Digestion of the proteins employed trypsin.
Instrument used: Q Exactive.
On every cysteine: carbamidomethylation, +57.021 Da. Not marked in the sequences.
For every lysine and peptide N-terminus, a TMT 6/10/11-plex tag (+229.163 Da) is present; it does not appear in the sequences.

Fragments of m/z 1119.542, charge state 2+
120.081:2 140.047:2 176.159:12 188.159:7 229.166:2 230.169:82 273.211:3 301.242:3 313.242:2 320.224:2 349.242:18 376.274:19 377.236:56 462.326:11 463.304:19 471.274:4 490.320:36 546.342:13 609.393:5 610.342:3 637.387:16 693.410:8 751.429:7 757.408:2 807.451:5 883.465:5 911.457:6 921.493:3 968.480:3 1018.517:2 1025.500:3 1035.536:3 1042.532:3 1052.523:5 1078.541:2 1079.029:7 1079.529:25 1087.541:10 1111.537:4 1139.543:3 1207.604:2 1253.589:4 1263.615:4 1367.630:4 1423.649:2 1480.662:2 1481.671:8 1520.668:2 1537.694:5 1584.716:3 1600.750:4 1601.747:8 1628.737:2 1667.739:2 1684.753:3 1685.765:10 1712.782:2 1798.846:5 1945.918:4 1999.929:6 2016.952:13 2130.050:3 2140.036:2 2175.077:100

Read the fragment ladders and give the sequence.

Precursor m/z = 1119.542, charge = 2+, neutral mass = 2237.069 Da.

Beginning at water plus a proton (19.018), read the y ions from the C-terminus:
y1 376.274: +357.256 = K(+229.16)
y2 463.304: +87.030 = S
y3 610.342: +147.038 = M(+15.99)
y4 757.408: +147.066 = F
Final y -> MH+: 1480.67 = unidentified residues

b series read N-terminus first; origin at a proton (1.007):
b1 377.236: +376.229 = F with the terminal +229.16
b2 490.320: +113.084 = L/I
b3 637.387: +147.067 = F
b 751.429: +114.042 = tentatively N, or G + G
b 911.457: +160.028 = C(+57.02)
b 968.480: +57.023 = G
b 1025.500: +57.020 = G
b 1139.543: +114.043 = N
b 1253.589: +114.046 = N
b 1367.630: +114.041 = N
b 1481.671: +114.041 = N
b 1628.737: +147.066 = F
What remains between the final b ion and the whole peptide (MH+, less water)? 591.33 = unidentified residues

Reading, N- to C-terminus: FLF[114.042]CGGNNNNFM[Oxidation]SK (unresolved stretches are given as masses). L is written for L/I.

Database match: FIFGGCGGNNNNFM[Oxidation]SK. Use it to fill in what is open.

GG accounts for the 114.042 gap (calc. 114.043).
Whole peptide: calculated 2237.076 Da, measured 2237.069.

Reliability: 0.99
Peaks accounted for:
mz,ion
376.274,y1
463.304,y2
610.342,y3
757.408,y4
377.236,b1
490.320,b2
637.387,b3
751.429,b5
911.457,b6
968.480,b7
1025.500,b8
1139.543,b9
1253.589,b10
1367.630,b11
1481.671,b12
1628.737,b13
546.342,y3-CH4SO
693.410,y4-CH4SO
807.451,y5-CH4SO
921.493,y6-CH4SO
1035.536,y7-CH4SO
1263.615,y10-CH4SO
1423.649,y11-CH4SO
1480.662,y12-CH4SO
1537.694,y13-CH4SO
1684.753,y14-CH4SO
349.242,a1
462.326,a2
609.393,a3
883.465,a6
1600.750,a13
1087.541,parent-CH4SO++
120.081,F immonium
230.169,intact tag